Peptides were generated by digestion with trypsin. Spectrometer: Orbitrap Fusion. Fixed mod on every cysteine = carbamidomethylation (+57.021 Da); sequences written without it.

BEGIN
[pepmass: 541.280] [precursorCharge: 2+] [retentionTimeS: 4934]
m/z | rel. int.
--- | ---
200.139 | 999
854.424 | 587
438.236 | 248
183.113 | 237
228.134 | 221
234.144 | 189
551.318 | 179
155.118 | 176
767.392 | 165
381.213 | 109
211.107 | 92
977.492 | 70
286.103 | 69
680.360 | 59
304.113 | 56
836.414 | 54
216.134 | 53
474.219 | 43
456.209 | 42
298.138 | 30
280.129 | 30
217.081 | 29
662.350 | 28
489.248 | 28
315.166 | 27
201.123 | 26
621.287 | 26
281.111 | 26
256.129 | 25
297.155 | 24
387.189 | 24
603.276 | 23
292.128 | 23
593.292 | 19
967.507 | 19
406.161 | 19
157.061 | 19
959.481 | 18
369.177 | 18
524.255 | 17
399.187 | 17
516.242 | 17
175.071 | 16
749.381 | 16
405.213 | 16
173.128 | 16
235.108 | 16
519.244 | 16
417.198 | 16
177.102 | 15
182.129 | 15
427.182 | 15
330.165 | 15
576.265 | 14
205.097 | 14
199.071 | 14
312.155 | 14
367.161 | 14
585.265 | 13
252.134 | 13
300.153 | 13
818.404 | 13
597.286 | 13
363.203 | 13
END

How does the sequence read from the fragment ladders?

With a charge of 2+, the precursor at m/z 541.280 amounts to 1080.545 Da as a neutral molecule.

y ions in order from the C-terminus, measured from water plus a proton (19.018):
y2 234.144: +215.126 = a gap (could be K + S, in either order)
y3 381.213: +147.069 = F
y4 438.236: +57.023 = G
y5 551.318: +113.082 = L/I
y6 680.360: +129.042 = E
y7 767.392: +87.032 = S
y8 854.424: +87.032 = S
y9 967.507: +113.083 = L/I
Last y ion to MH+: 114.05 = N

The b series is read from the N-terminus and starts from a proton (1.007):
b2 228.134: +227.127 = a gap (could be A + R, or L/I + N, or Q + V, in either order)
b3 315.166: +87.032 = S

That gives NLSSELGF{215.126}; these steps do not settle the rest. L is written for L/I.

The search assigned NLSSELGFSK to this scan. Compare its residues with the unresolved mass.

SK accounts for the 215.126 gap (calc. 215.127).
The whole peptide comes to 1080.545 Da, against 1080.545 measured.

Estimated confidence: 99%
Labelled peaks: 234.144: y2, 381.213: y3, 438.236: y4, 551.318: y5, 680.360: y6, 767.392: y7, 854.424: y8, 967.507: y9, 228.134: b2, 315.166: b3, 216.134: y2-H2O, 363.203: y3-H2O, 662.350: y6-H2O, 749.381: y7-H2O, 836.414: y8-H2O, 211.107: b2-NH3, 297.155: b3-H2O, 298.138: b3-NH3, 200.139: a2, 157.061: internal SS-H2O, 173.128: internal LS-CO, 175.071: internal SS, 177.102: internal GF-CO, 183.113: internal LS-H2O, 199.071: internal SE-H2O, 201.123: internal LS, 205.097: internal GF, 217.081: internal SE, 235.108: internal FS, 286.103: internal SSE-H2O, 292.128: internal GFS, 300.153: internal ELG, 304.113: internal SSE, 312.155: internal SEL-H2O, 330.165: internal SEL, 387.189: internal SELG, 405.213: internal LGFS, 417.198: internal LSSE